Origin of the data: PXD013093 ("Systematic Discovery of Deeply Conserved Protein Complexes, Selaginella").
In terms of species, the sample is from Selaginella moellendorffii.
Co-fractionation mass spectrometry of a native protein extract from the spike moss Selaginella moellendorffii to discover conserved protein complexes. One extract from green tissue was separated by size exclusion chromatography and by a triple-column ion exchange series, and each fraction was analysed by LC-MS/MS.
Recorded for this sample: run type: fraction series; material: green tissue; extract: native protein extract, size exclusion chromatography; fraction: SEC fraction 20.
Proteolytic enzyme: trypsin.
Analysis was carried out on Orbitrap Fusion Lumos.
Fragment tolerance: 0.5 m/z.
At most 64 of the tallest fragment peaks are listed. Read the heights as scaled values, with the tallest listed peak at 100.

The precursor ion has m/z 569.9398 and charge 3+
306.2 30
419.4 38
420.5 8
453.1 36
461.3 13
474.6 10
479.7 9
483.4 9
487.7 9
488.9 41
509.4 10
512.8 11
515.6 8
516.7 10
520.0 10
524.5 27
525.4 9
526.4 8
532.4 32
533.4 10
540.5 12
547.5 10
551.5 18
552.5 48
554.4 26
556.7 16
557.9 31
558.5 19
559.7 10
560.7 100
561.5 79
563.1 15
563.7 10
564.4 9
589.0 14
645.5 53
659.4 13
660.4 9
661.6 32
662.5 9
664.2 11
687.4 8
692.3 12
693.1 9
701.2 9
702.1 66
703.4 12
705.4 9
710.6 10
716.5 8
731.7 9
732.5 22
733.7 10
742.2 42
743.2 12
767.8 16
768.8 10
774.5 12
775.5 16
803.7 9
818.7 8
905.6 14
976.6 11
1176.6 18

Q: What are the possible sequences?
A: ASDSANLDMAAELLMR
Confidence in the match: almost certain

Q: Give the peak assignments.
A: 702.1 -> b14^2, 645.5 -> b13^2, 488.9 -> b10^2, 419.4 -> y3, 453.1 -> b9^2, 661.6 -> y5, 532.4 -> y4, 306.2 -> y2, 524.5 -> b11^2, 732.5 -> y6, 1176.6 -> b12, 775.5 -> y14^2, 589.0 -> b12^2, 905.6 -> b9, 659.4 -> b7, 774.5 -> b8, 976.6 -> b10, 533.4 -> y4 iso1, 693.1 -> b14-18^2, 662.5 -> y5 iso1, 803.7 -> y7, 420.5 -> y3 iso1